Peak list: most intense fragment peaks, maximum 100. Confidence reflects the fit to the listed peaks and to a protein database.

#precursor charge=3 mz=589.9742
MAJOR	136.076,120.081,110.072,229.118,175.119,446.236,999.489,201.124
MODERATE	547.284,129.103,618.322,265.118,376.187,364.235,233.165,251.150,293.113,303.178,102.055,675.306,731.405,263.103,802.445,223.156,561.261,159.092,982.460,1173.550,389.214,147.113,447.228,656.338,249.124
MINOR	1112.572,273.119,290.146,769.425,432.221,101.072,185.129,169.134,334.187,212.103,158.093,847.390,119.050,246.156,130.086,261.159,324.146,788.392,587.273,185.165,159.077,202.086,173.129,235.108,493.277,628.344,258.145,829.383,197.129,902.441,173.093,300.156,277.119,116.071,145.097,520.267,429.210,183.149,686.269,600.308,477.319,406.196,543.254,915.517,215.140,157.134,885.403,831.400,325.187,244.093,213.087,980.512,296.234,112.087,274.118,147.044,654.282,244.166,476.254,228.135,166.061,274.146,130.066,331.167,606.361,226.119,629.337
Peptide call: YEILHLPNLNEEQR 0.99
Share of listed intensity explained: 39%
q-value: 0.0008
Protein match: Immunoglobulin G-binding protein A (spa, P38507)
Residues: 225-238
Taxon: Staphylococcus aureus
Stretches of unproven order: Y1-E2, L4-H5
Ions assigned:
imm Y 136.076
imm H 110.072
y1 175.119
y8 999.489
a2 265.118
int ILH 364.235
b2 293.113
y2 303.178
imm E 102.055
y5 675.306
y4 561.261
y8-NH3 982.460
b5 656.338
y9 1112.572
b6 769.425
y3 432.221
imm Q 101.072
y1-NH3 158.093
y6 788.392
int EILH 493.277
a5 628.344
y7 902.441
int ILHL 477.319
b3 406.196
y4-H2O 543.254
y7-NH3 885.403
int LPN 325.187
b8 980.512
imm R-NH3 112.087

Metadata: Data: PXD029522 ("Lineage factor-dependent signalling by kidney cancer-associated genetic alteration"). Organism: Homo sapiens. Sample details: material: cells; health: clear cell renal cell carcinoma; treatment: anti-HIF2A pull-down. Enzyme: trypsin. Instrument: Q Exactive, HCD.